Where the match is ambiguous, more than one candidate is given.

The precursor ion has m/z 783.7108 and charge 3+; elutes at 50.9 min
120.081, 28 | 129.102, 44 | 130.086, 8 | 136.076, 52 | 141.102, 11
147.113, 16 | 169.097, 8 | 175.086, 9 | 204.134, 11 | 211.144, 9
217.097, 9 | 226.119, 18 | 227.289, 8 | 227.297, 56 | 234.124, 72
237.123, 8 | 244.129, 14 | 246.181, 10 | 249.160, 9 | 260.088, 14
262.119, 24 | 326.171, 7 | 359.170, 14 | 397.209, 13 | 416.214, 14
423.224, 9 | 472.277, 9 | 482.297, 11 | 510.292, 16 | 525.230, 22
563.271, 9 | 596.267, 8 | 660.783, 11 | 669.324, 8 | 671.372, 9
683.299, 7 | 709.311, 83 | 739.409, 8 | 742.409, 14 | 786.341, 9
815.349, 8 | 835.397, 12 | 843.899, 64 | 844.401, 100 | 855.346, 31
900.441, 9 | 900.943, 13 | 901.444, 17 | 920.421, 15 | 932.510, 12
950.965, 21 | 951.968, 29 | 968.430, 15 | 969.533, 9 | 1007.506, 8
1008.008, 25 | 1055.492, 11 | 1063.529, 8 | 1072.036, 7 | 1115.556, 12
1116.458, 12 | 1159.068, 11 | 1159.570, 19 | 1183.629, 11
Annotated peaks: y1 +K 147.113; y11++ 660.783; y12++ +P 709.311; y14++ +PD 815.349; y16++ +PI 920.421; b2 +AP 169.097; b4 +LD 397.209; b5 +I 510.292; b9 932.510; y1-H2O 129.102; y1-NH3 130.086; y2-H2O 244.129; a2 141.102; a5 482.297
Call: APLDIPIPDPPPKDDEM(+15.99)ETDK (highly likely)
PTMs: oxidation on M17
Chemical formula: C102H161N23O38S
Monoisotopic mass: 2348.1094 Da
Precursor error: +0.5 ppm
Share of listed intensity explained: 23%
Backbone bonds with an ion: 7 of 20
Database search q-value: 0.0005
Source protein: Proteasome activator complex subunit 2 (PSME2, Q9UL46)
Protein's organism: Homo sapiens
Neutral mass: 2348.111 Da
Looks chimeric with: APDVDVNIAGPDAALK/2 at m/z 783.41, with y7 671.372; y8 742.409; y10 969.533; y12 1183.629

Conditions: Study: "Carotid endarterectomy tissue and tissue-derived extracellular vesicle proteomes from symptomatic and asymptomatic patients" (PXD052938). Origin (species): Homo sapiens. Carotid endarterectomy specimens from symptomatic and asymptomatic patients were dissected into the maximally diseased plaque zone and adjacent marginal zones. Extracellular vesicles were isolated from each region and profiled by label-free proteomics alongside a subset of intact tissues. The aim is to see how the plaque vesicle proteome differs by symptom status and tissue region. The proteins were cleaved with trypsin. The peptide ions were fragmented by HCD; the mass spectrometer was Orbitrap Exploris 480.